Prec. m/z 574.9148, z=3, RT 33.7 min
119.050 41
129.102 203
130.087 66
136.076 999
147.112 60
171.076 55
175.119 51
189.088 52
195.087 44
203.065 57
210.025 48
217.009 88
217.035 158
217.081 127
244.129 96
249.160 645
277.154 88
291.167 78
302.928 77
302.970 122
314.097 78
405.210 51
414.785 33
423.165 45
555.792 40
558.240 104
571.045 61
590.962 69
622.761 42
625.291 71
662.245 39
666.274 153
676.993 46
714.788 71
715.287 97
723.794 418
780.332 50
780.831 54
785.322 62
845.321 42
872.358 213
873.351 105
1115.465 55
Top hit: YIDSEDKSC(+57.02)GYNGSK 0.99
Precursor mass error: +1.3 ppm | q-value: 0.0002 | Species: Homo sapiens | Order taken from the database: D6-K7, G10-Y11, G13-S14
Marked peaks:
119.050 41 unknown
129.102 203 y1-H2O+
130.087 66 y1-NH3+
136.076 999 imm(Y)
147.112 60 y1+
171.076 55 unknown
175.119 51 unknown
189.088 52 internal SE-CO
195.087 44 unknown
203.065 57 internal DS
210.025 48 unknown
217.009 88 unknown
217.035 158 unknown
217.081 127 internal SE
244.129 96 internal DK
249.160 645 a2+
277.154 88 b2+
291.167 78 y3+
302.928 77 unknown
302.970 122 unknown
314.097 78 unknown
405.210 51 y4+
414.785 33 unknown
423.165 45 unknown
555.792 40 unknown
558.240 104 y10++
571.045 61 unknown
590.962 69 unknown
622.761 42 y11++
625.291 71 y6+
662.245 39 unknown
666.274 153 y12++
676.993 46 unknown
714.788 71 y13-H2O++
715.287 97 y13-NH3++
723.794 418 y13++
780.332 50 y14++
780.831 54 y14++ isotope
785.322 62 y7+
845.321 42 unknown
872.358 213 y8+
873.351 105 unknown
1115.465 55 y10+

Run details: Sample: Homo sapiens. Sample conditions: strain: HEK293; material: cells; extract: FLAG immunoprecipitation. Proteins were cut into peptides with trypsin. Run on Q Exactive HF, fragmented with HCD.